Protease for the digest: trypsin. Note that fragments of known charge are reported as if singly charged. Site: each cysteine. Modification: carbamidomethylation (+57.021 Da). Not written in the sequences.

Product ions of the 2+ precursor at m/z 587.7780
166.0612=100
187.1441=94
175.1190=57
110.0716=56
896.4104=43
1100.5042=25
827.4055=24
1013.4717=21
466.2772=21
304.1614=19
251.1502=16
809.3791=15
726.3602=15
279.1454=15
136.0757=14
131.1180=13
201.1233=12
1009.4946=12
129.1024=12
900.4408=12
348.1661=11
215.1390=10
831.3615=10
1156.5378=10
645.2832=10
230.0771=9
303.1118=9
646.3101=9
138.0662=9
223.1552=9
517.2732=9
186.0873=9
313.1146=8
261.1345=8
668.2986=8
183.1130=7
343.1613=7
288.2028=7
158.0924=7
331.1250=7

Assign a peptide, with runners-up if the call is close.
[+27.9949]-HLSYENVER
Assignment confidence: 90%

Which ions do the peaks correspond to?
110.0716 imm H; 136.0757 imm Y; 138.0662 a1; 158.0924 y1-NH3; 166.0612 b1; 175.1190 y1; 183.1130 int. LS-H2O; 201.1233 int. LS; 251.1502 a2; 261.1345 b2-H2O; 279.1454 b2; 304.1614 y2; 343.1613 int. ENV; 348.1661 b3-H2O; 517.2732 y4; 646.3101 y5; 809.3791 y6; 896.4104 y7; 1009.4946 y8

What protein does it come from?
Ras-related protein Rab-25 (SFRICE_000655, A0A2H1WGF3, Spodoptera frugiperda), residues 96 to 104 (not unique: other genes encoding it, 2).